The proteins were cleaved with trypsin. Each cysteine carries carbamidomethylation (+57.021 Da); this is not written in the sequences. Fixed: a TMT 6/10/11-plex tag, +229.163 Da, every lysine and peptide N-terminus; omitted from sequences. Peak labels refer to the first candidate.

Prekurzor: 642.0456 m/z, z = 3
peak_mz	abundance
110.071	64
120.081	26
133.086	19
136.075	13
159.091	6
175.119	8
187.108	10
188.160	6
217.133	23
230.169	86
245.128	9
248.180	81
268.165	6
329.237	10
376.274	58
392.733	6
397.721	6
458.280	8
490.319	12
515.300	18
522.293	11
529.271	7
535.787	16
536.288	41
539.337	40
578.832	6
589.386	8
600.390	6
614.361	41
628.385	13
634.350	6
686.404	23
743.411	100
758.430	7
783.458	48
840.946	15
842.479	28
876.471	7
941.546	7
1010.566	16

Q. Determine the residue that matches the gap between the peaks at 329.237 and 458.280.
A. The observed gap, 129.043, agrees with the residue mass of glutamate (E), 129.043.

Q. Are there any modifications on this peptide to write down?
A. No, none.

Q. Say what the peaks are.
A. {"y1": 376.274, "y2": 539.337, "y3": 686.404, "y4": 783.458, "b1": 329.237, "b2": 458.280, "b3": 515.300, "b4": 628.385, "b5": 743.411, "b6": 842.479, "b7": 941.546, "b8-H2O": 1010.566, "a4": 600.390, "internal VS": 187.108, "internal PF-CO": 217.133, "internal PF": 245.128, "F immonium": 120.081, "Y immonium": 136.075, "cleaved tag": 230.169}

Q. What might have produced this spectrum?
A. VEGIDVVSLPFYK
Probability correct: 99%

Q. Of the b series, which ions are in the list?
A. b1, b2, b3, b4, b5, b6 and b7.

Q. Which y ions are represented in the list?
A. y1, y2, y3 and y4.

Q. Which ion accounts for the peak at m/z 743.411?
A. The ion at m/z 743.411 is b5, corresponding to the first 5 residues (VEGID), charge 1+.